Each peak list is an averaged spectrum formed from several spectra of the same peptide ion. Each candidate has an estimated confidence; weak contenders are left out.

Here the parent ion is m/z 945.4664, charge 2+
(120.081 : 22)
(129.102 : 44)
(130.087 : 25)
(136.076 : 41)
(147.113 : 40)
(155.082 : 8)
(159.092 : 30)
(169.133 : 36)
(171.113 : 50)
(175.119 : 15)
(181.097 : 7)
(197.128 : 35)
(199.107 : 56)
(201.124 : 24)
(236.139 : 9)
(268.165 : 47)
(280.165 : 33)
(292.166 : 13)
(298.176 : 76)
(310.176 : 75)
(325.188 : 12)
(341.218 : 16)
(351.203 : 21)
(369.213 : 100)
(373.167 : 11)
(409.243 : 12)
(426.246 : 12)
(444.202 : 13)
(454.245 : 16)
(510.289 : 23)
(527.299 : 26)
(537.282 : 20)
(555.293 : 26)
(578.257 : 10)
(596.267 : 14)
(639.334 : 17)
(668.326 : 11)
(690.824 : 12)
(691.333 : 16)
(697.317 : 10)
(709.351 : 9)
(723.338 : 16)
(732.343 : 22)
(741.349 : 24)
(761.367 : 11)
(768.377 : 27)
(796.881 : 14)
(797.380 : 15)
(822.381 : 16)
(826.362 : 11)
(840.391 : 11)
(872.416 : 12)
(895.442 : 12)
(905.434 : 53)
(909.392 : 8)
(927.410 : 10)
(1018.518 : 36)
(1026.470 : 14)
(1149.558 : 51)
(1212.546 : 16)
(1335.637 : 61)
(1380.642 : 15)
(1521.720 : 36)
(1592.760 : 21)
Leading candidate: TPVAWWMLHEETVYK (0.99)
Intensity explained: 84%
Bonds covered: 13 of 14
Protein's organism: Escherichia coli
Order not shown by the fragments: T1-P2
Peak identities:
mz,ion
129.102,y1-H2O+
130.087,y1-NH3+
136.076,immonium Y
147.113,y1+
159.092,immonium W
169.133,int(PV-CO)
171.113,a2+
181.097,b2-H2O+
197.128,int(PV)
199.107,b2+
201.124,int(TV)
268.165,int(PVA)
280.165,b3-H2O+
292.166,y2-H2O+
298.176,b3+
310.176,y2+
341.218,a4+
351.203,b4-H2O+
369.213,b4+
373.167,int(WW)
409.243,y3+
444.202,int(AWW)
454.245,int(PVAW)
510.289,y4+
527.299,a5+
537.282,b5-H2O+
555.293,b5+
639.334,y5+
668.326,y10++
690.824,b11++
691.333,b11++ 13C
732.343,b12-H2O++
761.367,y11++
768.377,y6+
796.881,y12++
797.380,y12++ 13C
872.416,b7+
905.434,y7+
1018.518,y8+
1149.558,y9+
1335.637,y10+
1380.642,b11+
1521.720,y11+
1592.760,y12+

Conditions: The material is from Escherichia coli. Fragmentation by HCD.